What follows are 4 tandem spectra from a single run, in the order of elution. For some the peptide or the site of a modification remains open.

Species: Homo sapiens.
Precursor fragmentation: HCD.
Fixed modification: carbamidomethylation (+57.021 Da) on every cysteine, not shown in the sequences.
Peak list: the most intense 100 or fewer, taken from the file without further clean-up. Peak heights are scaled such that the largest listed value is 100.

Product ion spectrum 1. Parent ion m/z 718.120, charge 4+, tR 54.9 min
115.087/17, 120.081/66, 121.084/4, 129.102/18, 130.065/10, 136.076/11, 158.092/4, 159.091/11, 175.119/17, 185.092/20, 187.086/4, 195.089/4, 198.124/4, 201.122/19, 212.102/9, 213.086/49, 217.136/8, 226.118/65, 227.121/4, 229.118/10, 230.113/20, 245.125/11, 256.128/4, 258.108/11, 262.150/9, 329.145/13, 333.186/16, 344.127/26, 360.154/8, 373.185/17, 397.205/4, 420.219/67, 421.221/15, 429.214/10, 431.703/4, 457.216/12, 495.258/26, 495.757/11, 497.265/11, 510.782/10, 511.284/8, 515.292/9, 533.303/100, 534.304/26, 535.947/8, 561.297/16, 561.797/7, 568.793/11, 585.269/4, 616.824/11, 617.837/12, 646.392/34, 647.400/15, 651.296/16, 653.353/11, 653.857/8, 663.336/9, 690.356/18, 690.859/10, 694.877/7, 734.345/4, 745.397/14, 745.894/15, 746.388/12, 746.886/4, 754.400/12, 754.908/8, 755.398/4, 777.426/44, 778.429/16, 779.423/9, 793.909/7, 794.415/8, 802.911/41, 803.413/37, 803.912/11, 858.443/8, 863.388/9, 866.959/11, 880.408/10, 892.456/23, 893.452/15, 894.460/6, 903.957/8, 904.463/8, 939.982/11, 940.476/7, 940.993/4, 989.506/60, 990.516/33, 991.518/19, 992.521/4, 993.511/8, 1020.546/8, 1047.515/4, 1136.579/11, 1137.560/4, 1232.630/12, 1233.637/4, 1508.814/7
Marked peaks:
ion	m/z
y1	175.119
y2	262.150
y3	333.186
y4	420.219
y5	533.303
y6	646.392
y7	777.426
y8	892.456
y9	989.506
y9++	495.258
y10	1136.579
y10++	568.793
b7++	397.205
b9	993.511
b9++	497.265
b10++	561.297
b11++	617.837
b12++	653.353
b14++	754.400
b16++	866.959
y1-NH3	158.092
y2-NH3	245.125
y5-H2O	515.292
b13-H2O++	694.877
b14-H2O++	745.397
b14-NH3++	745.894
b15-H2O++	793.909
b15-NH3++	794.415
b16-NH3++	858.443
internal PD-CO	185.092
internal GH	195.089
internal PQ-CO	198.124
internal VT	201.122
internal TQ-H2O	212.102
internal PD	213.086
internal PQ	226.118
internal TQ	230.113
internal PDM	344.127
internal FPD	360.154
internal PQF	373.185
internal NGWV	457.216
internal PQFPD	585.269
F immonium	120.081
W immonium	159.091
F immonium iso1	121.084
internal PQ iso1	227.121
y4 iso1	421.221
y9++ iso1	495.757
y5 iso1	534.304
b10++ iso1	561.797
y6 iso1	647.400
b12++ iso1	653.857
b14++ iso1	754.908
y7 iso1	778.429
y8 iso1	893.452
y8 iso2	894.460
y9 iso1	990.516
y9 iso2	991.518
y9 iso3	992.521
Assignment: LKGHNGWVTQIATTPQFPDMILSASR at M+1
Confidence in the match: moderate
Other possibilities: LKGHNGWVTQIATTPQ[Deamidated]FPDMILSASR (very weak)
Deamidation and a 13C precursor both add about 1 Da.
Source protein: Small ribosomal subunit protein RACK1 (RACK1, P63244) | Position in protein: 11-36

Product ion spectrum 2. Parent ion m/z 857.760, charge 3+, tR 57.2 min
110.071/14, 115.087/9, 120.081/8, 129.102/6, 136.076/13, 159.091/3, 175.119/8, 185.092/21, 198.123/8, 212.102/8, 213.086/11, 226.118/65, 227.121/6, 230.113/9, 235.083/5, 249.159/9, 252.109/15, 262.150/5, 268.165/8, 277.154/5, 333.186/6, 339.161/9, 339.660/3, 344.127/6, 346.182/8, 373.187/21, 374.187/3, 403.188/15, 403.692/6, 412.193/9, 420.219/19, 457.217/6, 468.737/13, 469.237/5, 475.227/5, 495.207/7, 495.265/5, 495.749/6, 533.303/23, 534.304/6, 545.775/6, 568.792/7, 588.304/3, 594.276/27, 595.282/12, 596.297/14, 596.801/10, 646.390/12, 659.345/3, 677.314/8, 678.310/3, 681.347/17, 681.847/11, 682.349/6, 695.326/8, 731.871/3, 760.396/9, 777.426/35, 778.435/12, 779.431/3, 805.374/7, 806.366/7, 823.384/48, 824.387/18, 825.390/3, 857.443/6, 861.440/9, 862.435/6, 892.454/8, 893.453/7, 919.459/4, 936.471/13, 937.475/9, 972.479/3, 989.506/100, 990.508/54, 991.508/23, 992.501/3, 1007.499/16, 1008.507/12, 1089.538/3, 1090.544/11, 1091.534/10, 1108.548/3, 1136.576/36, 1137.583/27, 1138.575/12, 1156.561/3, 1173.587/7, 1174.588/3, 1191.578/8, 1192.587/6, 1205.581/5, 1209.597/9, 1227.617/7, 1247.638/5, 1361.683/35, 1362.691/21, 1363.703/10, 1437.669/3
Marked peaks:
ion	m/z
y1	175.119
y2	262.150
y3	333.186
y4	420.219
y5	533.303
y6	646.390
y7	777.426
y8	892.454
y9	989.506
y10	1136.576
y10++	568.792
y12	1361.683
y12++	681.347
y13++	731.871
b2	252.109
b4	495.207
b5	594.276
b6	695.326
b7	823.384
b7++	412.193
b8	936.471
b8++	468.737
b9	1007.499
b10	1108.548
b11	1209.597
y4-NH3	403.188
y7-NH3	760.396
y9-NH3	972.479
b2-NH3	235.083
b6-H2O	677.314
b6-H2O++	339.161
b7-H2O	805.374
b10-H2O	1090.544
b10-H2O++	545.775
b11-H2O	1191.578
b11-H2O++	596.297
internal PD-CO	185.092
internal PQ-CO	198.123
internal TQ-H2O	212.102
internal PD	213.086
internal PQ	226.118
internal TQ	230.113
internal PDM	344.127
internal PQF	373.187
internal NGWV	457.217
H immonium	110.071
F immonium	120.081
W immonium	159.091
internal PQ iso1	227.121
b6-H2O++ iso1	339.660
internal PQF iso1	374.187
b8++ iso1	469.237
y5 iso1	534.304
b5 iso1	595.282
b11-H2O++ iso1	596.801
y12++ iso1	681.847
y12++ iso2	682.349
y7 iso1	778.435
b7 iso1	824.387
b7 iso2	825.390
y8 iso1	893.453
b8 iso1	937.475
y9 iso1	990.508
y9 iso2	991.508
b9 iso1	1008.507
y10 iso1	1137.583
b11-H2O iso1	1192.587
y12 iso1	1362.691
y12 iso2	1363.703
Assignment: HNGWVTQIATTPQFPDMILSASR at M+1
Confidence in the match: strong
Formula: C114H176N32O34S | Explained intensity: 85% | Source protein: Small ribosomal subunit protein RACK1 (RACK1, P63244) | Position in protein: 14-36 | Order not fixed by the main ion series: H1-N2, G3-W4, P12-Q13

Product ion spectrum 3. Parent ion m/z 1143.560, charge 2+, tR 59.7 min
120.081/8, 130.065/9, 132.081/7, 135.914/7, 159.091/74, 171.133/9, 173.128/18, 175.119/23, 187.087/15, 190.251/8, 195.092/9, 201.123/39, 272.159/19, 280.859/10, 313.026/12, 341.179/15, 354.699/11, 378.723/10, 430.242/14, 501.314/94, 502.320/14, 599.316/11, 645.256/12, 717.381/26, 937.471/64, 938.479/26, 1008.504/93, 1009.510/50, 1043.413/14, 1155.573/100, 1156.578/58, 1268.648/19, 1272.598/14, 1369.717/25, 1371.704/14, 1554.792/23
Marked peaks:
ion	m/z
y1	175.119
y4	501.314
y6	717.381
y8	937.471
y9	1008.504
y10	1155.573
y11	1268.648
y12	1369.717
y14	1554.792
b2	201.123
b3	272.159
y5-NH3	599.316
a2	173.128
F immonium	120.081
W immonium	159.091
y4 iso1	502.320
y8 iso1	938.479
y9 iso1	1009.510
y10 iso1	1156.578
Assignment: SLAWSADGQTLFAGYTDNLVR at M+1
Confidence in the match: strong
Formula: C102H153N27O33 | Explained intensity: 80% | Source protein: Small ribosomal subunit protein RACK1 (RACK1, P63244) | Position in protein: 288-308 | Order not fixed by the main ion series: S1-L2, W4-D7, G8-Q9, G14-Y15, T16-D17, N18-V20

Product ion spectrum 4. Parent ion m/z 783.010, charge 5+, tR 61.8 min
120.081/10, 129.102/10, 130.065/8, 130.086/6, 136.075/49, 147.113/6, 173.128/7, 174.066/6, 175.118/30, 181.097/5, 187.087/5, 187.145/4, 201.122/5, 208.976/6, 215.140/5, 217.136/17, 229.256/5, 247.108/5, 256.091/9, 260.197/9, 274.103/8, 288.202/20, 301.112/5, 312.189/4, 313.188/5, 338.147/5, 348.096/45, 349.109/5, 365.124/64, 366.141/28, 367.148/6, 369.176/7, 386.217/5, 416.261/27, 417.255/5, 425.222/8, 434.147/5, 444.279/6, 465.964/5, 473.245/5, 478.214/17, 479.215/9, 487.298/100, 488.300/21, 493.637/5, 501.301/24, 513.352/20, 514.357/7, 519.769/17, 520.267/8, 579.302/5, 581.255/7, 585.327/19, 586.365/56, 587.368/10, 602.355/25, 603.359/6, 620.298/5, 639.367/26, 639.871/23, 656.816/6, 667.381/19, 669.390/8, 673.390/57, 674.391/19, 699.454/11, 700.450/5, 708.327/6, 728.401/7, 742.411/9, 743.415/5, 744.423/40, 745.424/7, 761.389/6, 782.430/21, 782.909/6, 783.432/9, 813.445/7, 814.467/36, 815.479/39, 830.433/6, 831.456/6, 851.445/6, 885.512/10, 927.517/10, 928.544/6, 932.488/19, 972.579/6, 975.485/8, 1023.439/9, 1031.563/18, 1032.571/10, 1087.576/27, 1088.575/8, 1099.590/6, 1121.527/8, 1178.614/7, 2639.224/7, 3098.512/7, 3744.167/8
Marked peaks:
ion	m/z
y1	175.118
y2	288.202
y3	416.261
y4	487.298
y5	586.365
y6	699.454
y8	885.512
y10	1087.576
internal DSA-H2O	256.091
internal DSA	274.103
internal ADN	301.112
internal LPT	312.189
internal AQL	313.188
Y immonium	136.075
y4 iso1	488.300
y5 iso1	587.368
y10 iso1	1088.575
Assignment: KEAVAM[Oxidation]ESYAKALRMLPTIIADNAGYDSADLVAQLR
Confidence in the match: weak
Other possibilities: KEAVAMESYAKALRM[Oxidation]LPTIIADNAGYDSADLVAQLR (weak)
These differ only in where the modification sits.
Source protein: T-complex protein 1 subunit beta (CCT2, P78371) | Position in protein: 431-466